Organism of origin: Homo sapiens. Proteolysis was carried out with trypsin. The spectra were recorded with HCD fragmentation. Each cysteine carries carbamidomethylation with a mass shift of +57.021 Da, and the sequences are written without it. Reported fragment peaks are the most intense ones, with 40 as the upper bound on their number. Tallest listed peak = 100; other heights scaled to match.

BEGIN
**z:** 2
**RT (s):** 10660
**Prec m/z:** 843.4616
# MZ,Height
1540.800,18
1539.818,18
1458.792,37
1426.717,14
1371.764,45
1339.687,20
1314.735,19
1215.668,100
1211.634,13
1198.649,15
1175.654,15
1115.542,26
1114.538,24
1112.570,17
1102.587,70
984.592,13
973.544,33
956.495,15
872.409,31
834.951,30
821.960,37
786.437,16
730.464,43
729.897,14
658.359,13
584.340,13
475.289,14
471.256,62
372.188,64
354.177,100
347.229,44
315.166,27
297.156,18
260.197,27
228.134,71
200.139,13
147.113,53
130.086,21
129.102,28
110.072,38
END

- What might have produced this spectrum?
  [+43.0058]-ALSGVLEQDRVQSLK (near certain)

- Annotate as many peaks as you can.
  354.177 b4-H2O | 1215.668 y10 | 228.134 b2 | 1102.587 y9 | 372.188 b4 | 471.256 b5 | 147.113 y1 | 1371.764 y12 | 347.229 y3 | 730.464 y6 | 1458.792 y13 | 973.544 y8 | 834.951 prec-NH3(2+) | 129.102 y1-H2O | 260.197 y2 | 315.166 b3 | 130.086 y1-NH3 | 1339.687 b12 | 1314.735 y11 | 1539.818 b14 | 297.156 b3-H2O | 1112.570 b10 | 786.437 y14(2+) | 1198.649 y10-NH3 | 1426.717 b13 | 729.897 y13(2+) | 475.289 y4 | 1211.634 b11 | 584.340 b6 | 200.139 a2